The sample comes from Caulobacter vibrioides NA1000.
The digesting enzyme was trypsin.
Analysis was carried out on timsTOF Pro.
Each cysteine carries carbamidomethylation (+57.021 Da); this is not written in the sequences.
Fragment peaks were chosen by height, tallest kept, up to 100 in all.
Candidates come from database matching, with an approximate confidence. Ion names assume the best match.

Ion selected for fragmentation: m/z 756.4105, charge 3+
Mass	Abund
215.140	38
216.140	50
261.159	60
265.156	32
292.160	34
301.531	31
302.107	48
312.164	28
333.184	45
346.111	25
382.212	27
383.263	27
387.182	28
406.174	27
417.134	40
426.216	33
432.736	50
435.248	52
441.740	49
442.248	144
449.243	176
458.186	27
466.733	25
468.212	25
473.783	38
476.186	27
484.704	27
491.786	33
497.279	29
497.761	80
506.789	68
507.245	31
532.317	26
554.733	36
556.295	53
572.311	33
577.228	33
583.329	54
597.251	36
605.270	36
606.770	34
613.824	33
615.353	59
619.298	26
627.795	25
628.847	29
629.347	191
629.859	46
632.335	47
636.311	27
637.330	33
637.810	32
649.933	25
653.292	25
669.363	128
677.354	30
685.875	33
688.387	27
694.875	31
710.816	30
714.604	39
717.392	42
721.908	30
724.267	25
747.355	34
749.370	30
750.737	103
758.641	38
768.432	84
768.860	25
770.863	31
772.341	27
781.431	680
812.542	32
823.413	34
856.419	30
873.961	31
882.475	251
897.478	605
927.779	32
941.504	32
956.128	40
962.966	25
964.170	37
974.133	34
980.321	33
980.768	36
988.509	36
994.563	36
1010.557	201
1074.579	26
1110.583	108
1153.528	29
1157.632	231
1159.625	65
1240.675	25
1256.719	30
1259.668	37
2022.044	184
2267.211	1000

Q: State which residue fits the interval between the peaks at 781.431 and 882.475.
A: gap=101.044; residue=threonine (T); residue mass=101.048

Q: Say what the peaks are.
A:
LF internal	261.16
y3	333.18
y7-H2O++	382.21
y8-H2O++	432.74
y8++	441.74
b8++	449.24
b9-NH3++	497.28
y9-NH3++	497.76
y5	583.33
b11++	628.85
b6	669.36
y12-NH3++	677.35
y12++	685.88
prec-NH3+++	750.74
b7	768.43
y7	781.43
y8	882.48
b8	897.48
b9	1010.56
y10	1110.58
b10	1157.63
b11	1256.72
b18	2022.04
prec	2267.21

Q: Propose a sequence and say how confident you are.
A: QRGDLVVELFVETPTHLSAR, probability 98%

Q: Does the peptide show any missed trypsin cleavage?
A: 1 in total, after R2.

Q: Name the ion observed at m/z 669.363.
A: The ion observed at m/z 669.363 is b6. It represents the first 6 residues (QRGDLV), charge 1+.

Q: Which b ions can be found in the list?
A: b6, b7, b8, b9, b10, b11 and b18.

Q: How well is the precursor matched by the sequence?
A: A theoretical m/z of 756.4096 puts the error at +1.2 ppm.